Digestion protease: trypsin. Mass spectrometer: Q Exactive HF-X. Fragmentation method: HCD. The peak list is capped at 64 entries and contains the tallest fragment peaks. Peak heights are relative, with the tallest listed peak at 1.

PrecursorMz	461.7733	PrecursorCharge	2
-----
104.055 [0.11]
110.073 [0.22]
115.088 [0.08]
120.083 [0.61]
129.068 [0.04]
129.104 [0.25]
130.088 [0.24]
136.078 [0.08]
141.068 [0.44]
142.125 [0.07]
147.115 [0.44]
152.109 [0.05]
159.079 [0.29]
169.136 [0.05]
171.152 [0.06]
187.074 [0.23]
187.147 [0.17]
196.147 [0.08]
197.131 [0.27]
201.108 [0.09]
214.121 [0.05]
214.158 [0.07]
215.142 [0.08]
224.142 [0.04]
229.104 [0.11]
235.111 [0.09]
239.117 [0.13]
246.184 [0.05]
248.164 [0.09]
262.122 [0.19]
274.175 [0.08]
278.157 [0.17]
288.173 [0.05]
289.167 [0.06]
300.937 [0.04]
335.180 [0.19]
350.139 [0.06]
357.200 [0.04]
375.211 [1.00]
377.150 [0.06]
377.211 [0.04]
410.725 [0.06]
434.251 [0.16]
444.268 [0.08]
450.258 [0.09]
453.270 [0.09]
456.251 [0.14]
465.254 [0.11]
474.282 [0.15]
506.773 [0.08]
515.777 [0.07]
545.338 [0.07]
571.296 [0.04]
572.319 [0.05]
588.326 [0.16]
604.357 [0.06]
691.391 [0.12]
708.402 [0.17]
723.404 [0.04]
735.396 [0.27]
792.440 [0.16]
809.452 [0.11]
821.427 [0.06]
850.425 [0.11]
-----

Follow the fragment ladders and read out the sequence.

For the precursor at m/z 461.7733 in charge state 2+, the neutral mass is 921.532 Da.

y ladder, read from the C-terminal end, beginning with water plus a proton (19.018):
y1 147.115: +128.097 = K
y2 246.184: +99.069 = V
y(n) 545.338: +299.154 = a gap that fits L/I + W (order open)
y(n) 708.402: +163.064 = Y
y(n) 809.452: +101.050 = T
Last y ion to MH+: 113.09 = L/I

Combined: LTY[299.154]VK. These steps give only the mass of each gap. I and L are not distinguished.

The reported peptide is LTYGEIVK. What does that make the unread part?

Gap 299.154 -> GEI (299.148)
Whole peptide: calculated 921.517 Da, measured 921.532.

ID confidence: 0.99
Peak assignments:
147.115	y1
246.184	y2
545.338	y5
708.402	y6
809.452	y7
215.142	b2
129.104	y1-18
130.088	y1-17
197.131	b2-18
187.147	a2
136.078	immonium Y
Probably co-isolated: ADFNVPMK (2+, m/z 461.23): b2 187.074, y2 278.157, y3 375.211, y4 474.282, y5 588.326, y6 735.396, y7 850.425